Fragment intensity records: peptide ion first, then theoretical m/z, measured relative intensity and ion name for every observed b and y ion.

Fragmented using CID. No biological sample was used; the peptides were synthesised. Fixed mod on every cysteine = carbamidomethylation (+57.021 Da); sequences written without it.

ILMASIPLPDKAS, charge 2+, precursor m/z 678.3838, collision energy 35
(227.175,4) "b2",
(305.182,2) "y3",
(358.216,3) "b3",
(429.253,4) "b4",
(499.779,4) "y10 2+",
(516.285,8) "b5",
(517.262,43) "y5",
(565.300,9) "y11 2+",
(590.344,4) "b11 2+",
(621.842,5) "y12 2+",
(625.862,24) "b12 2+",
(629.369,33) "b6",
(630.346,9) "y6",
(726.422,6) "b7",
(727.398,100) "y7",
(839.506,11) "b8",
(840.483,12) "y8",
(927.515,11) "y9",
(998.552,8) "y10",
(1051.586,2) "b10",
(1129.592,11) "y11",
(1179.681,3) "b11",
(1250.718,1) "b12"

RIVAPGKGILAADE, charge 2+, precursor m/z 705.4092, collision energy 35
(263.087,7) "y2",
(270.192,4) "b2",
(334.124,3) "y3",
(369.261,24) "b3",
(390.248,2) "b8 2+",
(405.162,6) "y4",
(408.727,1) "y8 2+",
(440.298,76) "b4",
(446.790,4) "b9 2+",
(485.764,2) "y10 2+",
(503.332,5) "b10 2+",
(518.246,14) "y5",
(521.282,2) "y11 2+",
(537.351,4) "b5",
(538.851,14) "b11 2+",
(570.817,3) "y12 2+",
(574.369,33) "b12 2+",
(594.372,14) "b6",
(627.359,4) "y13 2+",
(631.330,100) "y6",
(688.351,28) "y7",
(722.467,33) "b7",
(779.489,11) "b8",
(816.446,5) "y8",
(873.468,3) "y9",
(892.573,35) "b9",
(970.520,23) "y10",
(1005.657,22) "b10",
(1041.557,7) "y11",
(1076.694,6) "b11",
(1140.626,1) "y12",
(1147.731,3) "b12",
(1253.710,2) "y13",
(1262.758,2) "b13"

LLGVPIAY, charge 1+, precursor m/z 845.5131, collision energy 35
(253.118,2) "y2",
(383.265,3) "b4",
(463.255,100) "y4",
(480.318,3) "b5",
(562.324,2) "y5",
(593.402,10) "b6",
(619.345,5) "y6",
(664.439,28) "b7"

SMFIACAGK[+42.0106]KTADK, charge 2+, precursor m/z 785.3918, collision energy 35
(262.140,8) "y2",
(333.177,7) "y3",
(366.148,36) "b3",
(434.225,24) "y4",
(479.232,10) "b4",
(504.736,2) "b9 2+",
(510.761,6) "y9 2+",
(546.279,22) "y10 2+",
(550.269,9) "b5",
(562.320,19) "y5",
(602.821,41) "y11 2+",
(619.307,8) "b11 2+",
(654.826,3) "b12 2+",
(676.356,88) "y12 2+",
(710.300,5) "b6",
(712.339,3) "b13 2+",
(732.425,14) "y6",
(741.876,7) "y13 2+",
(789.446,4) "y7",
(838.359,3) "b8",
(860.484,39) "y8",
(1008.464,11) "b9",
(1020.514,71) "y9",
(1091.551,100) "y10",
(1136.559,5) "b10",
(1204.635,15) "y11",
(1237.607,12) "b11",
(1308.644,14) "b12",
(1351.704,8) "y12",
(1423.671,30) "b13"

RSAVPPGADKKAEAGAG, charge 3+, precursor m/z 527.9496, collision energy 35
(244.140,1) "b2",
(256.153,7) "b5 2+",
(315.178,6) "b3",
(333.190,3) "b7 2+",
(366.206,10) "y8 2+",
(368.709,3) "b8 2+",
(414.246,100) "b4",
(423.719,3) "y9 2+",
(459.238,3) "y10 2+",
(475.215,1) "y6",
(487.749,3) "y11 2+",
(490.270,4) "b10 2+",
(511.299,12) "b5",
(536.275,1) "y12 2+",
(554.317,3) "b11 2+",
(584.801,21) "y13 2+",
(589.836,4) "b12 2+",
(603.310,7) "y7",
(634.336,3) "y14 2+",
(654.357,13) "b13 2+",
(665.373,13) "b7",
(669.854,4) "y15 2+",
(689.875,18) "b14 2+",
(713.370,3) "y16 2+",
(718.386,16) "b15 2+",
(731.405,3) "y8",
(736.410,4) "b8",
(753.905,3) "b16 2+",
(846.432,4) "y9",
(851.437,9) "b9",
(917.469,1) "y10",
(974.490,6) "y11",
(1071.543,4) "y12"

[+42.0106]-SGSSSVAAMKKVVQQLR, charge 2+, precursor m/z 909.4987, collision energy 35
(274.103,9) "b3",
(288.203,3) "y2",
(361.135,4) "b4",
(416.262,8) "y3",
(448.167,3) "b5",
(474.726,1) "b10 2+",
(499.827,3) "y8 2+",
(538.774,1) "b11 2+",
(544.320,20) "y4",
(547.236,9) "b6",
(565.347,5) "y9 2+",
(600.866,15) "y10 2+",
(618.273,26) "b7",
(636.384,20) "y11 2+",
(637.842,2) "b13 2+",
(643.389,45) "y5",
(685.919,10) "y12 2+",
(689.310,16) "b8",
(701.872,2) "b14 2+",
(729.435,16) "y13 2+",
(742.457,70) "y6",
(765.901,3) "b15 2+",
(772.951,9) "y14 2+",
(816.467,8) "y15 2+",
(820.351,4) "b9",
(822.443,4) "b16 2+",
(844.977,25) "y16 2+",
(870.552,100) "y7",
(998.647,70) "y8",
(1076.541,22) "b11",
(1129.687,60) "y9",
(1175.609,17) "b12",
(1200.724,60) "y10",
(1271.762,69) "y11",
(1274.677,12) "b13",
(1370.830,10) "y12",
(1402.736,5) "b14",
(1457.862,6) "y13",
(1530.794,3) "b15",
(1544.894,2) "y14",
(1643.879,7) "b16"

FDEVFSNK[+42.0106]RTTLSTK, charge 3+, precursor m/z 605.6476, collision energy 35
(263.103,14) "b2",
(392.145,11) "b3",
(491.214,13) "b4",
(545.814,3) "y9 2+",
(589.330,19) "y10 2+",
(638.282,2) "b5",
(662.865,100) "y11 2+",
(712.399,25) "y12 2+",
(776.920,76) "y13 2+",
(834.434,16) "y14 2+",
(839.357,3) "b7"

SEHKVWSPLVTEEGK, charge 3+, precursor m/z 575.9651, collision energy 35
(204.134,15) "y2",
(217.082,4) "b2",
(231.613,1) "y4 2+",
(282.137,1) "y5 2+",
(331.671,2) "y6 2+",
(333.177,7) "y3",
(354.141,7) "b3",
(384.195,6) "b6 2+",
(388.213,1) "y7 2+",
(427.711,28) "b7 2+",
(436.740,90) "y8 2+",
(462.219,14) "y4",
(476.238,17) "b8 2+",
(480.256,24) "y9 2+",
(482.236,5) "b4",
(532.780,46) "b9 2+",
(563.267,77) "y5",
(581.304,6) "b5",
(582.314,9) "b10 2+",
(632.838,12) "b11 2+",
(662.336,100) "y6",
(686.877,9) "y12 2+",
(697.359,9) "b12 2+",
(755.407,31) "y13 2+",
(761.880,49) "b13 2+",
(767.383,17) "b6",
(775.420,25) "y7",
(790.391,11) "b14 2+",
(819.928,1) "y14 2+",
(854.416,43) "b7",
(872.472,50) "y8",
(959.504,8) "y9",
(1064.552,3) "b9",
(1145.584,2) "y10",
(1163.621,2) "b10",
(1244.652,3) "y11"

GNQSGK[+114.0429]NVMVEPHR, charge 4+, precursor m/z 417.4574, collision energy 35
(172.072,5) "b2",
(175.119,3) "y1",
(205.119,12) "y3 2+",
(256.799,2) "y6 3+",
(289.822,3) "y7 3+",
(300.130,6) "b3",
(312.178,2) "y2",
(319.174,10) "y5 2+",
(327.836,6) "y8 3+",
(343.664,6) "b6 2+",
(384.695,100) "y6 2+",
(387.162,5) "b4",
(400.686,15) "b7 2+",
(408.549,27) "y9 3+",
(409.231,24) "y3",
(427.556,8) "y10 3+",
(434.229,18) "y7 2+",
(444.184,1) "b5",
(450.220,41) "b8 2+",
(456.566,32) "y11 3+",
(491.250,29) "y8 2+",
(498.237,4) "b13 3+",
(499.253,12) "y12 3+",
(515.740,3) "b9 2+",
(538.273,11) "y4",
(565.275,1) "b10 2+",
(612.319,1) "y9 2+",
(629.796,4) "b11 2+",
(637.342,7) "y5",
(686.322,2) "b6",
(768.382,3) "y6"

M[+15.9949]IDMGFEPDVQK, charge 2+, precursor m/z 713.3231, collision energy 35
(261.127,11) "b2",
(275.171,6) "y2",
(358.185,4) "y6 2+",
(374.240,65) "y3",
(376.154,37) "b3",
(431.719,4) "y7 2+",
(489.267,5) "y4",
(507.194,15) "b4",
(525.750,3) "y9 2+",
(564.216,11) "b5",
(586.320,100) "y5",
(639.805,2) "y11 2+",
(840.327,53) "b7",
(862.430,31) "y7",
(919.452,87) "y8",
(937.379,2) "b8",
(1050.492,33) "y9",
(1052.406,6) "b9",
(1151.475,13) "b10",
(1165.519,56) "y10",
(1278.604,3) "y11",
(1279.533,10) "b11"